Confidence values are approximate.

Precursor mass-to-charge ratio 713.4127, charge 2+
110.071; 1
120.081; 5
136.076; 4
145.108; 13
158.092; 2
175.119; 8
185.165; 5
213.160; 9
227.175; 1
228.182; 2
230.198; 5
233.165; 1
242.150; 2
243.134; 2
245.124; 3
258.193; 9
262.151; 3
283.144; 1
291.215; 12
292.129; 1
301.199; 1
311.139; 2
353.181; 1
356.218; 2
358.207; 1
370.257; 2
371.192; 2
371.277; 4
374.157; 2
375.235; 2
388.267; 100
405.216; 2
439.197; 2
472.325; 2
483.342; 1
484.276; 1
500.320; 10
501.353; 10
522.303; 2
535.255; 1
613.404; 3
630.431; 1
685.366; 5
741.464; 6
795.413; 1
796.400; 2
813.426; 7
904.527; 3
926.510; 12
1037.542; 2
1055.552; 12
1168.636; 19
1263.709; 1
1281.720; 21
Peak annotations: 175.119 y1; 262.151 y2; 375.235 y3; 522.303 y4; 685.366 y5; 813.426 y6; 926.510 y7; 1055.552 y8; 1168.636 y9; 258.193 b1; 371.277 b2; 500.320 b3; 613.404 b4; 741.464 b5; 904.527 b6; 158.092 y1-NH3; 245.124 y2-NH3; 358.207 y3-NH3; 795.413 y6-H2O; 796.400 y6-NH3; 1037.542 y8-H2O; 230.198 a1; 472.325 a3; 353.181 ELQ-H2O internal; 356.218 LEL internal; 371.192 ELQ internal; 405.216 LQY internal; 439.197 QYF internal; 484.276 LELQ internal; 120.081 Imm-F; 136.076 Imm-Y; 145.108 cleaved tag
Likeliest peptide: [iTRAQ4plex]-LLELQYFISR, probability 0.99
Formula: C65[13C]3H108N15[15N]O17
Explained intensity: 45%
Backbone bonds with an ion: 9 of 9
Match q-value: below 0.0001
Protein: Golgi apparatus protein 1 (Glg1, Q61543)
Residues: 542-551
Measured neutral mass: 1424.811 Da
Order not shown by the fragments: none

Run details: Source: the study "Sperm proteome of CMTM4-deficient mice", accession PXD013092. The biological material was derived from Mus musculus. The sample: material: sperm; itraq mix: Cmtm4 knockout and wild type. Cleavage enzyme: trypsin. MS used: Q Exactive.